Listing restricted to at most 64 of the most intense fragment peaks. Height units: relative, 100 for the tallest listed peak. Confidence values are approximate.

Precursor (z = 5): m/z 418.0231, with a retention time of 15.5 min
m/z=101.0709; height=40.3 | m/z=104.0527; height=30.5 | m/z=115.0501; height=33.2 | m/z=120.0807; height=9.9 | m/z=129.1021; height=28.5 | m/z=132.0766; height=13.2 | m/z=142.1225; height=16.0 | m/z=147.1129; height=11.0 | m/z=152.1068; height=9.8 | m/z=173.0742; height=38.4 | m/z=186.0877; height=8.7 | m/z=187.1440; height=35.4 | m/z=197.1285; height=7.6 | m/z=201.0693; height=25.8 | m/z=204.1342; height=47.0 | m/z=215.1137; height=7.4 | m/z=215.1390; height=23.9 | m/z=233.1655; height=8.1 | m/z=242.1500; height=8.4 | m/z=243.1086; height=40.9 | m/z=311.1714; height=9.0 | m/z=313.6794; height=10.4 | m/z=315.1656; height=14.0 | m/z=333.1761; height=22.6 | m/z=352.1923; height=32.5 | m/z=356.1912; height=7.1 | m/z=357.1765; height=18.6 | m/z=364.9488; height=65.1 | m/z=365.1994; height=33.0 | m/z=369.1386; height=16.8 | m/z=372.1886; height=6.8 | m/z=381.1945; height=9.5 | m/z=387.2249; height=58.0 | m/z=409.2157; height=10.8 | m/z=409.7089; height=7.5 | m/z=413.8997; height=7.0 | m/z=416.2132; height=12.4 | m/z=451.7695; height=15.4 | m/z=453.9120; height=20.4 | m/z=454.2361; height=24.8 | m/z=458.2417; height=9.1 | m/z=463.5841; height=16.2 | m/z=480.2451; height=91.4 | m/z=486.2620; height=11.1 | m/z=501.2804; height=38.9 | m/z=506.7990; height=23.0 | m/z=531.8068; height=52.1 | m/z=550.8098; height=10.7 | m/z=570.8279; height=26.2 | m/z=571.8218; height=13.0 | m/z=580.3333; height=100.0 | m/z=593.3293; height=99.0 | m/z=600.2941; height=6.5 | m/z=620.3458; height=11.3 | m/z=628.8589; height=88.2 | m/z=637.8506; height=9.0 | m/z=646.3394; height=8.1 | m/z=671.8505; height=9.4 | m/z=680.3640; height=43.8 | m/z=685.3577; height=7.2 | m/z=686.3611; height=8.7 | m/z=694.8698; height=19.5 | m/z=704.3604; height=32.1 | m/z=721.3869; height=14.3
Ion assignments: 101.0709 (imm(Q)) | 104.0527 (imm(M)) | 129.1021 (y1-H2O) | 147.1129 (y1) | 242.1500 (b2) | 357.1765 (b3) | 451.7695 (y7^2+) | 463.5841 (y11^3+) | 501.2804 (y12^3+) | 637.8506 (y10^2+) | 646.3394 (y5) | 686.3611 (y11-NH3^2+) | 694.8698 (y11^2+)
Top candidate: LQDPMLNEKDKKELEQK (very likely)
Elemental formula: C89H152N24O31S
Bond coverage: 8 of 16
Protein: Outer membrane chaperone Skp (OmpH) (Amuc_0405, B2UND1)
Precursor neutral mass: 2085.079 Da
Residues the ladder does not order: L1-Q2, P4-M5, E8-D10, E13-Q16

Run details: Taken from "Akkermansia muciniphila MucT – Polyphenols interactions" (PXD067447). Origin (species): Akkermansia muciniphila ATCC BAA-835. Recorded for this sample: strain: MucT (ATCC BAA-835); material: cells; medium: basal medium; treatment: vehicle control; time: 21 h. Enzyme: trypsin. Measured on Orbitrap Exploris 480 (HCD).